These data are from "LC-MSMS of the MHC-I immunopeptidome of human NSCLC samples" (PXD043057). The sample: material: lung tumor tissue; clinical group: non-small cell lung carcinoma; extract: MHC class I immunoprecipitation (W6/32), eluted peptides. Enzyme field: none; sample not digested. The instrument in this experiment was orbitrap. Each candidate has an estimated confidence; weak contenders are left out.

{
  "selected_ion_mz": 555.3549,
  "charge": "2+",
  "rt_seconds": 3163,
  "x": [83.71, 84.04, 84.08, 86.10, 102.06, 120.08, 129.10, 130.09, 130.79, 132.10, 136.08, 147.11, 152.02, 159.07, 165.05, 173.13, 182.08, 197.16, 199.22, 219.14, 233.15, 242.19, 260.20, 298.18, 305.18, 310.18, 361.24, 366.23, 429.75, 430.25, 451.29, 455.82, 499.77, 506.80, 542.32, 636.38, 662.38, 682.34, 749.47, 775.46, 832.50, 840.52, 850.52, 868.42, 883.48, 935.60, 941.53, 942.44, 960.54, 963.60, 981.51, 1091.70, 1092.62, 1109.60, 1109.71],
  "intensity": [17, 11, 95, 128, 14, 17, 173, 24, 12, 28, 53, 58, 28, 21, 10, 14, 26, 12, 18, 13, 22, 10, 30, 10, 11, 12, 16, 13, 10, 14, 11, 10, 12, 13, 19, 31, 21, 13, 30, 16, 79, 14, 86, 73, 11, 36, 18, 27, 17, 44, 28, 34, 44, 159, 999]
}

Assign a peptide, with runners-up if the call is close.
RLPPATLTLK (confidence 99%)

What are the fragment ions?
147.11: y1
260.20: y2
361.24: y3
840.52: y8
636.38: b6
749.47: b7
850.52: b8
963.60: b9
129.10: y1-H2O
130.09: y1-NH3
242.19: y2-H2O
366.23: b7-H2O(2+)
832.50: b8-H2O
935.60: a9
1109.71: p
84.08: imm K-NH3
86.10: imm L/I

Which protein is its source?
LYR motif-containing protein 2 (LYRM2, Q9NU23), residues 5 to 14.

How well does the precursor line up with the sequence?
Compared with the calculated m/z (555.3557), the error amounts to -1.4 ppm.